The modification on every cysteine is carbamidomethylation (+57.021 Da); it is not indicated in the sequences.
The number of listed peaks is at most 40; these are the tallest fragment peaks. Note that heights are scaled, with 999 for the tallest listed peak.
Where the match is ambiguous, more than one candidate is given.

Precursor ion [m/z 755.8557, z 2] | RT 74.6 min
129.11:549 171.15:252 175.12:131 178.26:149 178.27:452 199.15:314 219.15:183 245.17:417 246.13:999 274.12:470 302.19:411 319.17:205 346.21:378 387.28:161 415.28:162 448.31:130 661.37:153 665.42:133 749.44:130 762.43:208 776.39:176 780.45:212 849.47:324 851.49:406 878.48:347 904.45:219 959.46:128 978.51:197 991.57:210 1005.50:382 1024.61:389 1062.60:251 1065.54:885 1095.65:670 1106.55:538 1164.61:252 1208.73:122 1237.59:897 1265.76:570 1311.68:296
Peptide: CIMTTQDQLTGSR (confidence 99%)
Modified residues: only the fixed ones | Chemical formula: C59H103N19O23S2 | Theoretical neutral mass: 1509.6916 Da | Mass error: +3.5 ppm | Share of listed intensity explained: 31% | Stretches of unproven order: C1-I2, Q8-T10, G11-S12
Ions assigned:
- y1+, 175.12
- a2+, 246.13
- b2+, 274.12
- y3+, 319.17
- y6+, 661.37
- y7+, 776.39
- y8+, 904.45
- y9+, 1005.50
- y10+, 1106.55
- y11+, 1237.59

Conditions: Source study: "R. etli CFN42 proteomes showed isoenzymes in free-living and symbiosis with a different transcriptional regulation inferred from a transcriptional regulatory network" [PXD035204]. The analysed material came from Rhizobium etli CFN 42. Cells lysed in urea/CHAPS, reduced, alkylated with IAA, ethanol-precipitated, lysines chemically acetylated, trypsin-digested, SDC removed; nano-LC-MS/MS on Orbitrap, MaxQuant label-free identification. Sample details: strain: CFN42; material: bacteroids from root nodules; setting: symbiosis with Phaseolus vulgaris; time: 18 days post-inoculation. Protein digestion was performed with trypsin. Acquisition details: instrument LTQ, fragmentation HCD.